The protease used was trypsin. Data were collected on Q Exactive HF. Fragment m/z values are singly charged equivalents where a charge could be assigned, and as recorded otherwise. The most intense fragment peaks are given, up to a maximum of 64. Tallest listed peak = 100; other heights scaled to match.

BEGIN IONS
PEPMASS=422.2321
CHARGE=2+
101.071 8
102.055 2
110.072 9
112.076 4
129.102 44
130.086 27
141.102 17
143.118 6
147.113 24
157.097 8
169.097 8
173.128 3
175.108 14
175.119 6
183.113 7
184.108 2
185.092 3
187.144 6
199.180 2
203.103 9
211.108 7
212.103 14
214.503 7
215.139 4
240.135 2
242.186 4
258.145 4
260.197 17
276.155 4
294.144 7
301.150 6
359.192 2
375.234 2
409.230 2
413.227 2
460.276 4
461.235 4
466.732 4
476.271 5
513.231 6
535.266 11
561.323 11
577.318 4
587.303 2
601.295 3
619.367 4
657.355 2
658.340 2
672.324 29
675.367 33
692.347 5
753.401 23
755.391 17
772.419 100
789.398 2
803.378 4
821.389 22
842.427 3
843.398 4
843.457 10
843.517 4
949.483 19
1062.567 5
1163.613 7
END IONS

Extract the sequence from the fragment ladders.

Precursor m/z 422.2321 at 2+ works out to 842.450 Da neutral mass.

y series, read from the C-terminus, beginning at water plus a proton (19.018):
y1 147.113: +128.095 = K
y2 260.197: +113.084 = L/I
y4 460.276: +200.079 = a gap that could be A + E
y5 561.323: +101.047 = T
y6 675.367: +114.044 = N
y7 772.419: +97.052 = P
The whole peptide (MH+) lies 71.04 above the last y ion, matching A

Together the steps give APNT<gap 200.079>LK, with each open stretch written as its mass. L = Leu or Ile.

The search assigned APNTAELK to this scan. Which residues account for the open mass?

AE accounts for the 200.079 gap (calc. 200.080).
The whole peptide comes to 842.450 Da, against 842.450 measured.

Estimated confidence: 0.99
Explained peaks: imm. E = 102.055, y1-H2O = 129.102, y1-NH3 = 130.086, a2 = 141.102, y1 = 147.113, b2 = 169.097, internal PN-CO = 184.108, internal PN = 212.103, y2-H2O = 242.186, y2 = 260.197, p-H2O^2 = 413.227, y4 = 460.276, internal PNTAE = 513.231, y5 = 561.323, y6-H2O = 657.355, y6-NH3 = 658.340, y6 = 675.367, y7-NH3 = 755.391, y7 = 772.419, p = 843.457